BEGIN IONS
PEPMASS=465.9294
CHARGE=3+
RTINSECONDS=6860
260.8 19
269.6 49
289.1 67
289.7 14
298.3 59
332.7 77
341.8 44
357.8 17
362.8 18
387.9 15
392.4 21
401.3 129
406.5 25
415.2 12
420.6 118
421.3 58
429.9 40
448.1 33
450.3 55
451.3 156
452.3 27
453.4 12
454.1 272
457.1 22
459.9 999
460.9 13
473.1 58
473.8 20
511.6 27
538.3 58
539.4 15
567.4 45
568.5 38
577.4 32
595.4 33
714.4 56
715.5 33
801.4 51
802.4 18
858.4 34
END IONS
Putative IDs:
  (tmtpro)-FN(deam)FSGSK(tmtpro) 95%
Calculated monoisotopic mass: 1394.7691 Da | Precursor error: -2.0 ppm | Share of listed intensity explained: 66% | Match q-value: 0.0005 | From protein: Neuroblast differentiation-associated protein AHNAK (AHNAK, Q09666) | Residues whose order the peaks leave open: F1-N2
Peaks accounted for: 451.3 is y1 | 538.3 is y2 | 595.4 is y3 | 298.3 is y3++ | 341.8 is y4++ | 567.4 is b2 | 714.4 is b3 | 801.4 is b4 | 401.3 is b4++ | 858.4 is b5 | 429.9 is b5++ | 577.4 is y3-H2O | 420.6 is b5-H2O++ | 459.9 is parent-H2O+++ | 539.4 is y2 M+1 | 715.5 is b3 M+1 | 802.4 is b4 M+1

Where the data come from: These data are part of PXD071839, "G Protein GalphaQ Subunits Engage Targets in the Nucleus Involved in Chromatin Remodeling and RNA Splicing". In terms of species, the sample is from Homo sapiens. Proteins were subjected to digestion with trypsin. MS/MS on Orbitrap Fusion, fragmentation by CID. The fragment scans are low resolution (about ±0.5 m/z).